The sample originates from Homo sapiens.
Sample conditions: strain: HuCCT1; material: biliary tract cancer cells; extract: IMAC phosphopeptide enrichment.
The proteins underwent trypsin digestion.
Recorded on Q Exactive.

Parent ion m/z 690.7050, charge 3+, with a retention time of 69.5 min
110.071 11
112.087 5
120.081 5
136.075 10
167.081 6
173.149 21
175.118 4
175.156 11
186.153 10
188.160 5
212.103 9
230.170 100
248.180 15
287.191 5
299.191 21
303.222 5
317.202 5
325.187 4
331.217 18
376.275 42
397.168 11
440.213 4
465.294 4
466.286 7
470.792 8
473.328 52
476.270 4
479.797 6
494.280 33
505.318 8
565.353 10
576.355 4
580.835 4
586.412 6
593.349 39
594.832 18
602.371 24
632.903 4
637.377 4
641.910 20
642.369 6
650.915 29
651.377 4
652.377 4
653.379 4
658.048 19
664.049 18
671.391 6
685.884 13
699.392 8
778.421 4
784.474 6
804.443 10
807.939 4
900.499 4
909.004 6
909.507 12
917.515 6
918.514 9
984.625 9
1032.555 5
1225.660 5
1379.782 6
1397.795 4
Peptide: (tmt)-TYVPNIDRIS(ph)PEK(tmt)
ID confidence: confident, 99%
Modifications: a TMT 6/10/11-plex tag on the N-terminus, phosphorylation on S10 and a TMT 6/10/11-plex tag on K13
Theoretical neutral mass: 2069.0964 Da
Share of listed intensity explained: 53%
Bond coverage: 10 of 12
Protein: Microtubule-associated tumor suppressor 1 (MTUS1, Q9ULD2)
Location: 654-666
Protein's organism: Homo sapiens
Measured neutral mass: 2069.093 Da
Peak labels:
mz,ion
230.170,whole tag
376.275,y1+
593.349,b3+
494.280,b2+
602.371,y3+
658.048,precursor-H3PO4+++
331.217,b1+
594.832,b8++
685.884,b10-H3PO4++
804.443,b5+
136.075,Imm-Y
565.353,a3+
505.318,y2+
470.792,y6-H3PO4++
466.286,a2+
671.391,y4-H3PO4+
784.474,y5-H3PO4+
642.369,b9-H2O++
1379.782,y10-H3PO4+
1032.555,b7+
303.222,a1+
112.087,Imm-R-NH3
440.213,int(PNID)
476.270,b2-H2O+
651.377,b9++
325.187,int(PNI)
900.499,b6-NH3+